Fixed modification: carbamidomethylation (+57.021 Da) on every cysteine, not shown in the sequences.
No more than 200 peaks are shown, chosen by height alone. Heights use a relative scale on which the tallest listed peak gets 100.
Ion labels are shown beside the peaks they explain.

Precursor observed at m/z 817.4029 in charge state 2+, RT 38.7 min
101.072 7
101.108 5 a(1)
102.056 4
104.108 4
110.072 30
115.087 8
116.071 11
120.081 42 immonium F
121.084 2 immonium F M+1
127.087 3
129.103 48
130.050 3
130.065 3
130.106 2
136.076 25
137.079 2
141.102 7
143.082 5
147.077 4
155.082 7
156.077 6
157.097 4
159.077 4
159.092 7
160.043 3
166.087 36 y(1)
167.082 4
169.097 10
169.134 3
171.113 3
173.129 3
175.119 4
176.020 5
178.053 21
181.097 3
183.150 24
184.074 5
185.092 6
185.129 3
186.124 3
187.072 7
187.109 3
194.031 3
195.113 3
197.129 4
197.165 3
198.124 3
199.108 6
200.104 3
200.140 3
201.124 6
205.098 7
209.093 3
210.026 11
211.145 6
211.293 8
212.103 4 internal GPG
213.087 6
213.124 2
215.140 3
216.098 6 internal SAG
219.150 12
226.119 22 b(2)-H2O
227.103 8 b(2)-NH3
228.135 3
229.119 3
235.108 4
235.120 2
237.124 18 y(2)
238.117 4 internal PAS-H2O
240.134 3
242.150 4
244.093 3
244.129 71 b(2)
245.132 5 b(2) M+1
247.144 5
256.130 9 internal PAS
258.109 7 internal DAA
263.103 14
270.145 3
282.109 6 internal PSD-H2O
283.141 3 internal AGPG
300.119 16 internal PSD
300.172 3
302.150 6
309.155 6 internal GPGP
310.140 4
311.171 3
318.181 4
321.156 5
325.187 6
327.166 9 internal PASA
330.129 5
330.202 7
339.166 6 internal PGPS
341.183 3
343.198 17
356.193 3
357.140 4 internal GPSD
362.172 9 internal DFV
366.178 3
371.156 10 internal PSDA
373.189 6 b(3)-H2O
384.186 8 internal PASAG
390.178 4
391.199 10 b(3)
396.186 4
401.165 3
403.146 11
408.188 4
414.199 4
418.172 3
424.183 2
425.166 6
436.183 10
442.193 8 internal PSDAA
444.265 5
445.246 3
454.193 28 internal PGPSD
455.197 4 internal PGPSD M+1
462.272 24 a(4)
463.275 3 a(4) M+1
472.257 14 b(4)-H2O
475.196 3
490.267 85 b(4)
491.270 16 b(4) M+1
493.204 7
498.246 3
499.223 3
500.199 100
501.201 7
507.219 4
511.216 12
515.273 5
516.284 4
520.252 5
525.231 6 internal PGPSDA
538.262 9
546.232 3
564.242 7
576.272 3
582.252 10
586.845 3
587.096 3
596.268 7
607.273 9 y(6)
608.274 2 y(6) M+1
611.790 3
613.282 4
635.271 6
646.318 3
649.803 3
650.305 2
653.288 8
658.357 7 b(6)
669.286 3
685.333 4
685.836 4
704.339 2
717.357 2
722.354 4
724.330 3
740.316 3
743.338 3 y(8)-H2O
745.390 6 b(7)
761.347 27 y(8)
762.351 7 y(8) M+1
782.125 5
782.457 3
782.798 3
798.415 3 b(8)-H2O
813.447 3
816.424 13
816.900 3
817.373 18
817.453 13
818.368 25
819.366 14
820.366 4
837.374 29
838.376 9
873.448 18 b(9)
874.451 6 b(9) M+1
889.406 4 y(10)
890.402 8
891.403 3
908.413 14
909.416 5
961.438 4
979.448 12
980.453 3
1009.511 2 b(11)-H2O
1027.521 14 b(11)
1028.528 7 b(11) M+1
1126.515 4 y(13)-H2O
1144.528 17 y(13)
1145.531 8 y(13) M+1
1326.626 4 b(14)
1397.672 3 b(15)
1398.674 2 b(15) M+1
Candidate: KDFVPASAGPGPSDAAF
ID confidence: good
Could also be: nothing close
Mods: none
Formula: C74H108N18O24
Calculated monoisotopic mass: 1632.7784 Da
Explained intensity: 40%

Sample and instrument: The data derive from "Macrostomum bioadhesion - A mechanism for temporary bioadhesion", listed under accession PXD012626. This sample is of Macrostomum lignano origin. Conditions of this sample: strain: DV1; material: tail tissue; extract: deglycosylated. Enzyme: Lys-N. Fragmentation was carried out by HCD, with Q Exactive as the instrument.